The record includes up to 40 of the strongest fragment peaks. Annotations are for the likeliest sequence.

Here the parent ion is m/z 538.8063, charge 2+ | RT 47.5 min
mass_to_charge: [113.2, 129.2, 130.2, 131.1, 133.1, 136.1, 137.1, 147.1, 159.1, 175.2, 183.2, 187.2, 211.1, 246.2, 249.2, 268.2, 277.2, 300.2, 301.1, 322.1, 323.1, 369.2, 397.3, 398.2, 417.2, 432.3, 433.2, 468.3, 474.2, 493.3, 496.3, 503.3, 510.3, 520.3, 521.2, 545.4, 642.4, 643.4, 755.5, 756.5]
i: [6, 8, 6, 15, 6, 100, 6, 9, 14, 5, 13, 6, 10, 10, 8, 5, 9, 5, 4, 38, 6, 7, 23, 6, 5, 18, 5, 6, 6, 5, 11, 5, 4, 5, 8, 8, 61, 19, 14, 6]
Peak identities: 147.1 = y1, 246.2 = y2, 432.3 = y4, 545.4 = y5, 642.4 = y6, 755.5 = y7, 159.1 = b2, 322.1 = b3, 129.2 = y1-18, 417.2 = b4-18, 131.1 = a2, 136.1 = Y immonium, 433.2 = y4+i, 643.4 = y6+i, 756.5 = y7+i
Possible identities:
1) TGYLPIGEVK (99%)
Modified residues: none | Elemental formula: C50H81N11O15 | Calculated monoisotopic mass: 1075.5914 Da | Precursor mass error: +6.2 ppm | Explained intensity: 64% | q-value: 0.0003 | Taxon: Trypanosoma brucei | Precursor neutral mass: 1075.598 Da | Order taken from the database: T1-G2, G7-E8

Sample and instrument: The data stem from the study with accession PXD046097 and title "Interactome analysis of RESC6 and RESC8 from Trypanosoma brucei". Material from Trypanosoma brucei was analysed. Sample conditions: strain: procyclic form 29-13; material: mitochondrial extract; extract: streptavidin pulldown of biotinylated proteins; genotype: RESC6-TurboID, RESC14 RNAi. Digestion was done with trypsin. Instrument: Orbitrap Fusion Lumos, HCD. Fragment m/z values are accurate only to about 0.5.